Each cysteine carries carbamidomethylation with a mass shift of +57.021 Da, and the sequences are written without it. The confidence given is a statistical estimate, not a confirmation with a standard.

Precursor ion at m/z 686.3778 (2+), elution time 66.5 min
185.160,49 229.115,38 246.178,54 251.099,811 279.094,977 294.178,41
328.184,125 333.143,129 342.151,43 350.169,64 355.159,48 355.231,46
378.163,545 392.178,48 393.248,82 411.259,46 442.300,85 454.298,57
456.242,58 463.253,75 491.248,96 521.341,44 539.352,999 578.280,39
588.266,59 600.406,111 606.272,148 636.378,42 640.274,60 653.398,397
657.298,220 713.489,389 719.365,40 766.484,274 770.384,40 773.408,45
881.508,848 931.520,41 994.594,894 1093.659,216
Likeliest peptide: N[Deamidated]YVLDINPPVVK [very high, 98%]
PTMs: deamidation on N1
Molecular formula: C64H102N14O19
Monoisotopic mass: 1370.7446 Da
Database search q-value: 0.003
Source protein: Tail fibre protein (gp40, A9J7D0)
Neutral mass: 1370.741 Da
Residues whose order the peaks leave open: N1-Y2, P9-V10, V11-K12
Assignments: 246.18 is y2 +VK, 442.30 is y4 +PV, 539.35 is y5 +P, 653.40 is y6 +N, 766.48 is y7 +I, 881.51 is y8 +D, 994.59 is y9 +L, 1093.66 is y10 +V, 279.09 is b2 +N[Deamidated]Y, 378.16 is b3 +V, 491.25 is b4 +L, 606.27 is b5 +D, 719.37 is b6 +I, 636.38 is y6-NH3, 588.27 is b5-H2O, 251.10 is a2, 350.17 is a3, 463.25 is a4, 578.28 is a5, 229.12 is int. LD, 294.18 is int. PPV, 328.18 is int. VLD, 393.25 is int. PPVV, 456.24 is int. LDIN

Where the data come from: The sample was taken from Pseudomonas phage LUZ19. Digestion: trypsin. The mass spectrometer used for acquisition was impact II.